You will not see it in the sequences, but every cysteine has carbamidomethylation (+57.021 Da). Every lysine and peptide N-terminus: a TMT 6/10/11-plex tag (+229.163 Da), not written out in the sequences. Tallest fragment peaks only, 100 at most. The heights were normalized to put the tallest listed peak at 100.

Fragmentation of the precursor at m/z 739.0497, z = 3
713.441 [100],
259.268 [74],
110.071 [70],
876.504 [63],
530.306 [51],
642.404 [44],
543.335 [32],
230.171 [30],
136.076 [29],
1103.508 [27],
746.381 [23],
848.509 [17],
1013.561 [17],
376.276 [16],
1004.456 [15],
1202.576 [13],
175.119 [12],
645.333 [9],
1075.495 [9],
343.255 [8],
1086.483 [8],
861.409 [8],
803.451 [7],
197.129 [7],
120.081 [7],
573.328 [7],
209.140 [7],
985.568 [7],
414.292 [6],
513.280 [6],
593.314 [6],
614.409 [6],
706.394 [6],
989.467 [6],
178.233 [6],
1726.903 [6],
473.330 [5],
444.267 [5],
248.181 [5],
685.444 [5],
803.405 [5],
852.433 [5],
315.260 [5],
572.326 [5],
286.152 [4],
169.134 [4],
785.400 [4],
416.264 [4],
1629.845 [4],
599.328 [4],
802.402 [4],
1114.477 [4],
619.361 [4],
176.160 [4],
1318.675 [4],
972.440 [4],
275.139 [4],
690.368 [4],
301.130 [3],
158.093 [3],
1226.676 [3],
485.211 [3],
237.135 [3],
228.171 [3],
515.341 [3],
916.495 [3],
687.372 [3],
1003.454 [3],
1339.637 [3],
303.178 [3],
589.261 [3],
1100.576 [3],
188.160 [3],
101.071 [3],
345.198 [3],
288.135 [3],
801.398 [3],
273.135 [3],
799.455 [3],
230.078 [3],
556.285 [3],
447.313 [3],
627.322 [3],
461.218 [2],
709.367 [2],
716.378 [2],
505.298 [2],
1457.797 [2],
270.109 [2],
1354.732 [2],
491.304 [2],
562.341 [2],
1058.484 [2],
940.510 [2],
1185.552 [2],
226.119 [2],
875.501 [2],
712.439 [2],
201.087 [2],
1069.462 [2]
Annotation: y1+ at 175.119; y3+ at 303.178; y4+ at 416.264; y5+ at 530.306; y6+ at 645.333; y7+ at 746.381; y8+ at 861.409; y9+ at 989.467; y10+ at 1103.508; y11+ at 1202.576; y12+ at 1339.637; b1+ at 343.255; b2+ at 414.292; b3+ at 543.335; b4+ at 642.404; b5+ at 713.441; b6+ at 876.504; b7+ at 1013.561; b9+ at 1226.676; b10+ at 1354.732; y1-NH3+ at 158.093; y3-NH3+ at 286.152; y5-NH3+ at 513.280; y6-H2O+ at 627.322; y9-NH3+ at 972.440; y10-NH3+ at 1086.483; y11-NH3+ at 1185.552; a1+ at 315.260; a3+ at 515.341; a4+ at 614.409; a5+ at 685.444; a6+ at 848.509; a7+ at 985.568; internal-AE at 201.087; internal-HV-CO at 209.140; internal-DN at 230.078; internal-HV at 237.135; internal-YH-CO at 273.135; internal-YH at 301.130; immonium Q at 101.071; immonium H at 110.071; immonium Y at 136.076; cleaved tag at 230.171
Ranked matches:
#1 IAEVAYHVNQDTDNIGAR, 99%
Mods: only the fixed ones
Calculated monoisotopic mass: 2214.1232 Da
Mass error: +1.8 ppm
Explained intensity: 68%
Bond coverage: 16 of 17
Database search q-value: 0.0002
Measured neutral mass: 2214.127 Da

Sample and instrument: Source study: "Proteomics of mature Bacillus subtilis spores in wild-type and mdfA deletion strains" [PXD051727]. The analysed material came from Bacillus subtilis PY79. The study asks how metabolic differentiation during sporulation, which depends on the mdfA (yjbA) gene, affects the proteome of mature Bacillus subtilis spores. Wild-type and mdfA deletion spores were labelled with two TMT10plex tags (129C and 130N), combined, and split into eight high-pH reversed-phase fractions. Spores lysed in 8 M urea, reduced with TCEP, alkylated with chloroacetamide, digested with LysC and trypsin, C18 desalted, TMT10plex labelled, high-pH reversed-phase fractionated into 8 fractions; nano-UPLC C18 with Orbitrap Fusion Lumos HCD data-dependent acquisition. Sample details: strain: PY79; material: mature spores; extract: high pH reversed-phase peptide fraction; fraction: 2. Cleavage enzyme: trypsin.